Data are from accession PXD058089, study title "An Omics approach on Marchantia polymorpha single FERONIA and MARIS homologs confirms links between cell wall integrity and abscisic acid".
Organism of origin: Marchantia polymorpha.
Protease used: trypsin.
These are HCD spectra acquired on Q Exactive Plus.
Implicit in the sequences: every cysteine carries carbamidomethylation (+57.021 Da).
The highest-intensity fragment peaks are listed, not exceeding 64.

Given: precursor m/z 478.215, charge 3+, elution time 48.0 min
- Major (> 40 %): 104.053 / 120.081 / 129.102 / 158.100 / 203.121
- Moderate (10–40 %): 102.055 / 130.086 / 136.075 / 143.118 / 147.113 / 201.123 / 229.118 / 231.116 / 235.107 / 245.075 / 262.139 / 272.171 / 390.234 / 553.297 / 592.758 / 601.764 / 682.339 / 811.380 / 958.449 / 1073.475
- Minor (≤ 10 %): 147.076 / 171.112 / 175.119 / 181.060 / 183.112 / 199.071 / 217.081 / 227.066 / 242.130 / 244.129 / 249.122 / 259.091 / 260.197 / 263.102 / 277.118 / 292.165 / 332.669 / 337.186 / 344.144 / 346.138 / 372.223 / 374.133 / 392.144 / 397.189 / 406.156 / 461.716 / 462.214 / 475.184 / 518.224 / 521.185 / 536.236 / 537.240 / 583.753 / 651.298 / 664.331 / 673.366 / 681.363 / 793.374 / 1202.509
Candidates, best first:
#1 MVEDFEEYKDK (0.99)
Chemical formula: C63H93N13O23S
Monoisotopic mass: 1431.6228 Da
Bonds covered: 10 of 10
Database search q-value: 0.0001
Precursor neutral mass: 1431.623 Da
Order taken from the database: none
Labelled peaks: y1 (147.113) | y2 (262.139) | y3 (390.234) | y4 (553.297) | y5 (682.339) | y6 (811.380) | y7 (958.449) | y8 (1073.475) | y8^2 (537.240) | y9 (1202.509) | y9^2 (601.764) | y10^2 (651.298) | b2 (231.116) | b4 (475.184) | y1-18 (129.102) | y1-17 (130.086) | y2-18 (244.129) | y3-18 (372.223) | y5-18 (664.331) | y5-18^2 (332.669) | y6-18 (793.374) | y6-18^2 (397.189) | y9-18^2 (592.758) | a2 (203.121) | int VE-28 (201.123) | int ED-28 (217.081) | int ED-18 (227.066) | int VE (229.118) | int DF-28 (235.107) | int ED (245.075) | int FE-28 (249.122) | int EE (259.091) | int DF (263.102) | int FE (277.118) | int YK (292.165) | int VED (344.144) | int EDF-18 (374.133) | int EDF (392.144) | int EDFE (521.185) | int EYKD (536.236) | Imm-E (102.055) | Imm-M (104.053) | Imm-F (120.081) | Imm-Y (136.075)